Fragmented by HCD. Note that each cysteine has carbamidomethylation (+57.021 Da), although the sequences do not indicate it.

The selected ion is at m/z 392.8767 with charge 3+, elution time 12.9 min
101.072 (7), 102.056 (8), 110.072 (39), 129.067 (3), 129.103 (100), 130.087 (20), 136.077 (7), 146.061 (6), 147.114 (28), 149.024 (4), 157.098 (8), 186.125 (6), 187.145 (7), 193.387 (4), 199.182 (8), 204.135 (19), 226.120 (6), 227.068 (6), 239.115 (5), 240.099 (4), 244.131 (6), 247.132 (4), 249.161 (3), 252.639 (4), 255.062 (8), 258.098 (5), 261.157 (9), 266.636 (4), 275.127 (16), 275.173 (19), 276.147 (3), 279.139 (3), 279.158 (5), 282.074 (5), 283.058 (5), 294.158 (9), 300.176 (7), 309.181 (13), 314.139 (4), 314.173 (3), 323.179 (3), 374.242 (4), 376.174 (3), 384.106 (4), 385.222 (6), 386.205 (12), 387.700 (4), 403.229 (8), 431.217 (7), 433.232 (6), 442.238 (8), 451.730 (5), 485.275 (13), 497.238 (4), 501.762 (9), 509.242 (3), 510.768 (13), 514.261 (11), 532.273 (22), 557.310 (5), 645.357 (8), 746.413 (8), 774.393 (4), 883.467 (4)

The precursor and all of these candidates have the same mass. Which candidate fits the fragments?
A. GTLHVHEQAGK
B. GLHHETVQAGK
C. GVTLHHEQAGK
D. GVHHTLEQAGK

D.

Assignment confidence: confident, 99%
Ion assignments: 101.072 imm Q, 102.056 imm E, 110.072 imm H, 129.067 int. AG, 129.103 a2, 130.087 y1-NH3, 147.114 y1, 157.098 b2, 186.125 y2-H2O, 204.135 y2, 239.115 int. HT, 247.132 int. HH-CO, 266.636 b5^2+, 275.127 int. HH, 275.173 y3, 276.147 b3-H2O, 294.158 b3, 314.173 b6-H2O^2+, 323.179 b6^2+, 376.174 int. HHT, 385.222 y4-H2O, 386.205 y4-NH3, 387.700 b7^2+, 403.229 y4, 431.217 b4, 433.232 y8-H2O^2+, 442.238 y8^2+, 451.730 b8^2+, 501.762 y9-H2O^2+, 510.768 y9^2+, 746.413 y7, 774.393 b7, 883.467 y8